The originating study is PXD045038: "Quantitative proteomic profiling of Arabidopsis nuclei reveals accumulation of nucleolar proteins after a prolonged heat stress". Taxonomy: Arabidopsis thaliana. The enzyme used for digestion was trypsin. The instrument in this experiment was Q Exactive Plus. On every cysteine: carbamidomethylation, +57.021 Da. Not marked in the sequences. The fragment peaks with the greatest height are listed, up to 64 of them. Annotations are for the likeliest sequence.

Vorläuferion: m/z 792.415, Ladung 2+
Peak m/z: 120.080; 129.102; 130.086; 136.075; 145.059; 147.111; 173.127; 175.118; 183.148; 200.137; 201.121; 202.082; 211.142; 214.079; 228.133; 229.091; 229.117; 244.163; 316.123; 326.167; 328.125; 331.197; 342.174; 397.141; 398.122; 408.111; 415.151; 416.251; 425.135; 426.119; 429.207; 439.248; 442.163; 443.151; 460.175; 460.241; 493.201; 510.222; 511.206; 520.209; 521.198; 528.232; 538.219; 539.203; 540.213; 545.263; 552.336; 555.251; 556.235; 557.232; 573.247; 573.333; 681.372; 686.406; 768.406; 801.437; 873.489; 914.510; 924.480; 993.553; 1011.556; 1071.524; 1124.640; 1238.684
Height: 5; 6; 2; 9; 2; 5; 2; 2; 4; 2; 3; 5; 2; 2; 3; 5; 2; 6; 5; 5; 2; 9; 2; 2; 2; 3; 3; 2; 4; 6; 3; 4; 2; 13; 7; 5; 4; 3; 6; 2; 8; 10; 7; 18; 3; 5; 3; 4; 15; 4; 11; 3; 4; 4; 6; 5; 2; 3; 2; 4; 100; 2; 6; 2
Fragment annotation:
147.11  y1 +K
244.16  y2 +P
331.20  y3 +S
460.24  y4 +E
686.41  y6 +IL
801.44  y7 +D
914.51  y8 +I
1011.56  y9 +P
1124.64  y10 +I
1238.68  y11 +N
145.06  b2 +GS
460.18  b5 +SNN
573.25  b6 +I
129.10  y1-H2O
130.09  y1-NH3
993.55  y9-H2O
214.08  b3-H2O
328.13  b4-H2O
442.16  b5-H2O
443.15  b5-NH3
555.25  b6-H2O
556.24  b6-NH3
545.26  a6
183.15  IP-CO internal
200.14  NI-CO internal
201.12  ID-CO internal
202.08  SN internal
211.14  IP internal
228.13  NI internal
229.09  NN internal
229.12  ID internal
316.12  SNN internal
326.17  PID internal
342.17  NNI internal
429.21  SNNI internal
439.25  IPID internal
552.34  PIDIL internal
681.37  PIDILE internal
Hits:
* GSSNNIPIDILESPK: 99%
Formula: C68H114N18O25; Theoretical neutral mass: 1582.8203 Da; Cleavages seen: 11 of 14; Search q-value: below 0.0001; Neutral mass: 1582.815 Da; Order not fixed by the main ion series: G1-S2, S3-N4